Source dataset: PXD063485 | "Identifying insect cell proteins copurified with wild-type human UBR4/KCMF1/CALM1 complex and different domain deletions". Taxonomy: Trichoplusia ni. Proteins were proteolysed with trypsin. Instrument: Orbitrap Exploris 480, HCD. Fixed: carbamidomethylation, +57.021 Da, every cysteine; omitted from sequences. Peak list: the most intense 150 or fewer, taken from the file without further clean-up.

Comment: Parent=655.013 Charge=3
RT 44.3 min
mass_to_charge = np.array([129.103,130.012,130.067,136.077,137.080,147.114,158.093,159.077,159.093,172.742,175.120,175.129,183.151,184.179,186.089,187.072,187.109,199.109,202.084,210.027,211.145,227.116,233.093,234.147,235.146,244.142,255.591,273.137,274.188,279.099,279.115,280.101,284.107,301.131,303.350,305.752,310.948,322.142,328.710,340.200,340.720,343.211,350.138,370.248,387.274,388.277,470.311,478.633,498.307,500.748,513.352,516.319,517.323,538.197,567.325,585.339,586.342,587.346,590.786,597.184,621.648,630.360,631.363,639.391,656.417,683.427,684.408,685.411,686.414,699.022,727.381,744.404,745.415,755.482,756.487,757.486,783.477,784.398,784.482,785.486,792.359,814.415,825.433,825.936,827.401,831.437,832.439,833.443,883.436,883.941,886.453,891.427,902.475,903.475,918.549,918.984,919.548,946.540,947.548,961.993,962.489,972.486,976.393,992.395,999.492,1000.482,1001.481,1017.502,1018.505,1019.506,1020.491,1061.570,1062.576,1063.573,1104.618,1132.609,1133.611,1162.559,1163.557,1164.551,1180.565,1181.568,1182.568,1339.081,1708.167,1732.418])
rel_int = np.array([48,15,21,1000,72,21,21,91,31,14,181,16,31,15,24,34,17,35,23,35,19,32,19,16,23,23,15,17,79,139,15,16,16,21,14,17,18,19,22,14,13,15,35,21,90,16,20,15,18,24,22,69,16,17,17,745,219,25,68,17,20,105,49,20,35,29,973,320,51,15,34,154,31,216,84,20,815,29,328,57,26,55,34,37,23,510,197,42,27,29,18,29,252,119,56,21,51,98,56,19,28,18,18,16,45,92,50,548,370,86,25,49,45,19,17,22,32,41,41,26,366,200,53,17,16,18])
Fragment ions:
immonium Y 136.077
b6 684.408
b7 783.477
b5 585.339
y9 1017.502
y7 831.437
y9 iso1 1018.505
y10 1180.565
b7 iso1 784.482
b6 iso1 685.411
y8 902.475
b5 iso1 586.342
a7 755.482
y10 iso1 1181.568
y7 iso1 832.439
y1 175.120
y6 744.404
internal-YN(+0.98) 279.099
y8 iso1 903.475
y5 630.360
b8 946.540
y9-NH3 1000.482
internal-AS 159.077
y3 387.274
y9 iso2 1019.506
a7 iso1 756.487
y2 274.188
immonium Y iso1 137.080
y4 516.319
y10++ 590.786
b7 iso2 785.486
a8 918.549
b8 iso1 947.548
y7-NH3 814.415
y10 iso2 1182.568
b6 iso2 686.414
a8 iso1 919.548
y9-NH3 iso1 1001.481
y5 iso1 631.363
b9 1061.570
y9-H2O 999.492
b9 iso1 1062.576
y7 iso2 833.443
y10-H2O 1162.559
y10-H2O iso1 1163.557
a6 656.417
internal-YN(+0.98)A 350.138
y6-NH3 727.381
internal-N(+0.98)A 187.072
b2-NH3 227.116
y10-H2O iso2 1164.551
b5 iso2 587.346
b2 244.142
internal-SN 202.084
b10 1132.609
y1-NH3 158.093
y3-NH3 370.248
b4 470.311
a7 iso2 757.486
b9 iso2 1063.573
b16-NH3++ 886.453
y4-H2O 498.307
b5-H2O 567.325
a10 1104.618
y3 iso1 388.277
internal-YN(+0.98) iso1 280.101
y4 iso1 517.323
b3-NH3 340.200
Top candidate: SRIIDVVYN(+0.98)ASNNELVR, probability 0.99
Chemical formula: C84H139N25O29; Monoisotopic mass: 1962.0171 Da; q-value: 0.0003; Order not shown by the fragments: S1-R2